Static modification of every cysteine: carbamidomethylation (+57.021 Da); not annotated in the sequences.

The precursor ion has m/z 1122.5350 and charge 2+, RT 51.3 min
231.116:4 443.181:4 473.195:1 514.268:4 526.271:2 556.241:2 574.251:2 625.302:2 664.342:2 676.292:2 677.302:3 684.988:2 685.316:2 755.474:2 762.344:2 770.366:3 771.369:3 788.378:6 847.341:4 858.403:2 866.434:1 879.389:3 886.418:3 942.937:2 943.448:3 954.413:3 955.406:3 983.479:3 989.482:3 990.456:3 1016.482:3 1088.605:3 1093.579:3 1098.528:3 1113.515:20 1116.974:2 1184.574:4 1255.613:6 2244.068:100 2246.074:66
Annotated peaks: 514.27 y4 | 556.24 b5-H2O | 574.25 b5 | 625.30 y5-NH3 | 770.37 b7-H2O | 788.38 b7 | 1113.52 precursor-H2O^2 | 1184.57 y10 | 1255.61 y11 | 2244.07 precursor
Peptide call: NTQTETLNSASNNNLQGFYK
Probability: 90%
PTMs: none
Chemical formula: C94H146N28O36
Precursor mass error: +4.5 ppm
Matched intensity: 51%
Bond coverage: 5 of 19
Measured neutral mass: 2243.055 Da
Stretches of unproven order: N1-E5, T6-L7, N8-S9, S11-Q16, G17-K20

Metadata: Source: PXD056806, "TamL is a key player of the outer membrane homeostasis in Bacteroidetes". The origin of the sample is Flavobacterium johnsoniae. Outer membrane or OMV proteins digested by FASP with trypsin; nanoLC (C18 Aurora 25 cm, 60 min gradient) on timsTOF Pro with DDA-PASEF. The proteins were cleaved with trypsin. For these measurements the instrument was timsTOF Pro.